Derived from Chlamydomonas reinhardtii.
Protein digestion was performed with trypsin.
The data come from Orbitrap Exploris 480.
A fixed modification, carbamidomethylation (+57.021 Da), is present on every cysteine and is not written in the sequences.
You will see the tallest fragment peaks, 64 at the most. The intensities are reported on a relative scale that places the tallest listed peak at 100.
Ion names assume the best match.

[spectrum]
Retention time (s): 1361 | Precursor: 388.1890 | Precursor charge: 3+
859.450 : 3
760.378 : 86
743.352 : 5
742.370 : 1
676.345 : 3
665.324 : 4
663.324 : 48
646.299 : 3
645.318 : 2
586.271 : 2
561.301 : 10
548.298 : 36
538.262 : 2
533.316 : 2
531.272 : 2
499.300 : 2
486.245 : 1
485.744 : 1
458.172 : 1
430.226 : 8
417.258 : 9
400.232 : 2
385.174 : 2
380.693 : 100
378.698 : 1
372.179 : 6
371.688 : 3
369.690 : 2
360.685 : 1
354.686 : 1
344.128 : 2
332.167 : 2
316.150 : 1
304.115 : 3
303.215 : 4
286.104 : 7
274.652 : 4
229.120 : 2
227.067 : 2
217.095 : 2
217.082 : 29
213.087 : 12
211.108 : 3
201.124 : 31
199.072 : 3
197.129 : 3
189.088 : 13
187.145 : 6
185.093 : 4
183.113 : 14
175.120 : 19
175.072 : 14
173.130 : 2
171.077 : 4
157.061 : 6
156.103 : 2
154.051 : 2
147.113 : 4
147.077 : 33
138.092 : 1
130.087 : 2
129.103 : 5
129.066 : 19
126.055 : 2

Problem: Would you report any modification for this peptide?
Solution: No modifications to list.

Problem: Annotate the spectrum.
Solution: 175.120 y1 +R; 303.215 y2 +K; 417.258 y3 +N; 548.298 y4 +M; 274.652 y4 2+; 663.324 y5 +D; 332.167 y5 2+; 760.378 y6 +P; 380.693 y6 2+; 859.450 y7 +V; 430.226 y7 2+; 538.262 y9 2+ +SE; 175.072 b2 +SS; 304.115 b3 +E; 400.232 y3-NH3; 531.272 y4-NH3; 645.318 y5-H2O; 646.299 y5-NH3; 742.370 y6-H2O; 743.352 y6-NH3; 371.688 y6-H2O 2+; 372.179 y6-NH3 2+; 485.744 y8-H2O 2+; 157.061 b2-H2O; 286.104 b3-H2O; 385.174 b4-H2O; 147.077 a2; 185.093 int PD-CO; 189.088 int SE-CO; 197.129 int VP; 199.072 int SE-H2O; 201.124 int EV-CO; 211.108 int EV-H2O; 213.087 int PD; 217.082 int SE; 229.120 int EV; 316.150 int SEV; 344.128 int PDM; 458.172 int PDMN; 586.271 int PDMNK; 486.245 y8-H2O 2+ isotope

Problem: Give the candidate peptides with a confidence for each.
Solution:
#1 SSEVPDMNKR, 0.99